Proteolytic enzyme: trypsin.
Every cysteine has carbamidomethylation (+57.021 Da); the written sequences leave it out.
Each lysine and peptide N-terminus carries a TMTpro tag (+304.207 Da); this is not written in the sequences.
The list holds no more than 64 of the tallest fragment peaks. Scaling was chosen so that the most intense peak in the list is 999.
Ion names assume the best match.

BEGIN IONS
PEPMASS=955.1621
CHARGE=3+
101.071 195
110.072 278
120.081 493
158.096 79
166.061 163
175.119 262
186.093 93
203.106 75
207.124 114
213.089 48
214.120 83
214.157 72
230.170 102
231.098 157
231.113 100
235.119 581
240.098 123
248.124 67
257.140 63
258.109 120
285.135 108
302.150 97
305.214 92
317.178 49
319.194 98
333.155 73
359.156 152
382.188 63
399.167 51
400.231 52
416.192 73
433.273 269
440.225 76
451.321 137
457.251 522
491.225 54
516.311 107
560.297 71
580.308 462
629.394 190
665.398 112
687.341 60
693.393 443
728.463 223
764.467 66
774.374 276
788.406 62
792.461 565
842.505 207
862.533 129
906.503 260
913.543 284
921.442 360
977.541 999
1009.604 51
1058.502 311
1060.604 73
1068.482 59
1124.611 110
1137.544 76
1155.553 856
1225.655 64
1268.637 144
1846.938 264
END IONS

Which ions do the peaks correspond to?
* 175.12 = y1
* 400.23 = y3
* 457.25 = y4
* 687.34 = y6
* 774.37 = y7
* 921.44 = y8
* 1058.50 = y9
* 1155.55 = y10
* 1268.64 = y11
* 433.27 = b1
* 580.31 = b2
* 693.39 = b3
* 792.46 = b4
* 906.50 = b5
* 977.54 = b6
* 1124.61 = b7
* 1225.66 = b8
* 440.23 = y4-NH3
* 285.14 = y5-NH3 2+
* 1137.54 = y10-H2O
* 516.31 = b2-CH4SO
* 629.39 = b3-CH4SO
* 728.46 = b4-CH4SO
* 842.51 = b5-CH4SO
* 913.54 = b6-CH4SO
* 1060.60 = b7-CH4SO
* 665.40 = a3
* 764.47 = a4
* 207.12 = int. PH-CO
* 213.09 = int. TE-H2O
* 214.12 = int. VN
* 231.10 = int. TE
* 235.12 = int. PH
* 240.10 = int. EQ-H2O
* 258.11 = int. EQ
* 333.16 = int. NAF
* 359.16 = int. TEQ
* 382.19 = int. PHF
* 101.07 = immonium Q
* 110.07 = immonium H
* 120.08 = immonium F
* 305.21 = cleaved tag

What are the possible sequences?
QM(+15.99)LVNAFTEQILPHFSTEGPQR
Probability: 99%
Could also be: -

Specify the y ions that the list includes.
y1, y3, y4, y6, y7, y8, y9, y10 and y11.

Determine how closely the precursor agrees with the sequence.
The mass error is -0.5 ppm, as the calculated m/z is 955.1626.

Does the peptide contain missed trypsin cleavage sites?
No, none.

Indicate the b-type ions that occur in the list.
b1, b2, b3, b4, b5, b6, b7 and b8.